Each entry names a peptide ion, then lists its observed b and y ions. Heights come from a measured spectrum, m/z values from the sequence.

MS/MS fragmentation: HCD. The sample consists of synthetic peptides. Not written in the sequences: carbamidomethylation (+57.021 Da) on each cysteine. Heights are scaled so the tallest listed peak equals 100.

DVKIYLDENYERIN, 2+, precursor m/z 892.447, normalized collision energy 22
133.061 ; intensité 3 [y1]
215.103 ; intensité 4 [b2]
246.145 ; intensité 4 [y2]
343.198 ; intensité 26 [b3]
402.246 ; intensité 22 [y3]
456.282 ; intensité 83 [b4]
531.289 ; intensité 13 [y4]
619.345 ; intensité 27 [b5]
694.352 ; intensité 10 [y5]
721.352 ; intensité 2 [y11++]
732.429 ; intensité 25 [b6]
769.878 ; intensité 48 [b12++]
785.399 ; intensité 67 [y12++]
808.395 ; intensité 16 [y6]
826.420 ; intensité 100 [b13++]
834.933 ; intensité 73 [y13++]
847.456 ; intensité 21 [b7]
937.437 ; intensité 31 [y7]
976.499 ; intensité 5 [b8]
1052.464 ; intensité 46 [y8]
1090.542 ; intensité 3 [b9]
1165.548 ; intensité 38 [y9]
1253.605 ; intensité 5 [b10]
1328.612 ; intensité 71 [y10]
1382.647 ; intensité 5 [b11]
1441.696 ; intensité 31 [y11]

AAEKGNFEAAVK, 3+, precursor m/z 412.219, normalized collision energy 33
143.081 ; intensité 47 [b2]
147.113 ; intensité 100 [y1]
159.113 ; intensité 2 [y3++]
194.631 ; intensité 2 [y4++]
246.181 ; intensité 73 [y2]
272.124 ; intensité 21 [b3]
286.145 ; intensité 2 [b6++]
317.218 ; intensité 38 [y3]
359.680 ; intensité 2 [b7++]
388.255 ; intensité 72 [y4]
400.219 ; intensité 4 [b4]
424.201 ; intensité 4 [b8++]
457.241 ; intensité 6 [b5]
482.267 ; intensité 25 [y9++]
517.298 ; intensité 24 [y5]
546.788 ; intensité 4 [y10++]
571.283 ; intensité 32 [b6]
582.306 ; intensité 8 [y11++]
664.366 ; intensité 9 [y6]
718.352 ; intensité 21 [b7]
778.409 ; intensité 5 [y7]
835.431 ; intensité 28 [y8]
847.394 ; intensité 8 [b8]
918.432 ; intensité 5 [b9]
963.526 ; intensité 5 [y9]
989.469 ; intensité 1 [b10]

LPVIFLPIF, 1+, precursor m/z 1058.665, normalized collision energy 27
211.144 ; intensité 12 [b2]
310.213 ; intensité 35 [b3]
376.223 ; intensité 22 [y3]
423.297 ; intensité 18 [b4]
489.307 ; intensité 11 [y4]
570.365 ; intensité 100 [b5]
636.376 ; intensité 1 [y5]
683.449 ; intensité 55 [b6]
780.502 ; intensité 5 [b7]
893.586 ; intensité 4 [b8]

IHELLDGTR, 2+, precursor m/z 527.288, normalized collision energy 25
251.150 ; intensité 61 [b2]
333.188 ; intensité 13 [y3]
380.193 ; intensité 22 [b3]
448.215 ; intensité 4 [y4]
470.746 ; intensité 100 [y8++]
493.277 ; intensité 4 [b4]
561.299 ; intensité 9 [y5]
674.383 ; intensité 17 [y6]
721.388 ; intensité 4 [b6]
803.426 ; intensité 61 [y7]

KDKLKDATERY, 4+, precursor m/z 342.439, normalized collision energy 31
182.081 ; intensité 11 [y1]
244.129 ; intensité 16 [b2]
284.640 ; intensité 2 [y4++]
307.205 ; intensité 1 [b5++]
338.182 ; intensité 66 [y2]
364.719 ; intensité 8 [b6++]
372.224 ; intensité 3 [b3]
375.208 ; intensité 4 [y9+++]
400.237 ; intensité 7 [b7++]
441.719 ; intensité 2 [y7++]
450.761 ; intensité 1 [b8++]
467.225 ; intensité 100 [y3]
485.308 ; intensité 7 [b4]
498.261 ; intensité 1 [y8++]
568.273 ; intensité 13 [y4]
613.403 ; intensité 1 [b5]
639.310 ; intensité 3 [y5]

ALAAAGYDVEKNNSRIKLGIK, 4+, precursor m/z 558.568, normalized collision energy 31
147.113 ; intensité 7 [y1]
185.128 ; intensité 49 [b2]
256.166 ; intensité 16 [b3]
317.218 ; intensité 2 [y3]
327.203 ; intensité 3 [b4]
430.302 ; intensité 2 [y4]
500.307 ; intensité 1 [y13+++]
538.649 ; intensité 4 [y14+++]
571.854 ; intensité 3 [y10++]
593.004 ; intensité 8 [y15+++]
612.011 ; intensité 40 [y16+++]
635.690 ; intensité 72 [y17+++]
635.901 ; intensité 8 [y11++]
659.369 ; intensité 60 [y18+++]
683.048 ; intensité 100 [y19+++]
700.423 ; intensité 12 [y12++]
720.743 ; intensité 2 [y20+++]
749.957 ; intensité 12 [y13++]
807.470 ; intensité 23 [y14++]
889.002 ; intensité 10 [y15++]
917.513 ; intensité 21 [y16++]
953.031 ; intensité 18 [y17++]
988.550 ; intensité 2 [y18++]